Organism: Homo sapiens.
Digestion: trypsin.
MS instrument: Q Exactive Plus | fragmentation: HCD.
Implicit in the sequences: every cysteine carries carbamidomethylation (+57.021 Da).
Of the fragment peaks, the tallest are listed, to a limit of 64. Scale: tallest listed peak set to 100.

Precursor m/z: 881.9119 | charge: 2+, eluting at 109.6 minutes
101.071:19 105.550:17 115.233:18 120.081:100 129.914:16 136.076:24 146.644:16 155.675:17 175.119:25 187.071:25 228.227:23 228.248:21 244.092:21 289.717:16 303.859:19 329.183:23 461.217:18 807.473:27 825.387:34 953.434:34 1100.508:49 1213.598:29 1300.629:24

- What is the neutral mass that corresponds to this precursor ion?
  First m/z − 1.00728, then × 2: 1761.809 Da.

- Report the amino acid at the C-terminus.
  Residue: arginine (R).

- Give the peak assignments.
  101.071 -> imm(Q), 120.081 -> imm(F), 175.119 -> y1, 187.071 -> b2, 825.387 -> y6, 1100.508 -> y8, 1213.598 -> y9, 1300.629 -> y10

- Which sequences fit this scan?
  DAFESLFQSFETWR (90%)

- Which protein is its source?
  E3 ubiquitin-protein ligase TRIM13 (TRIM13, O60858), residues 140 to 153.

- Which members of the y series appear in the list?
  y1, y6, y8, y9 and y10.

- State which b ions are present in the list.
  b2.

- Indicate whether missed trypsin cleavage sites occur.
  None were missed.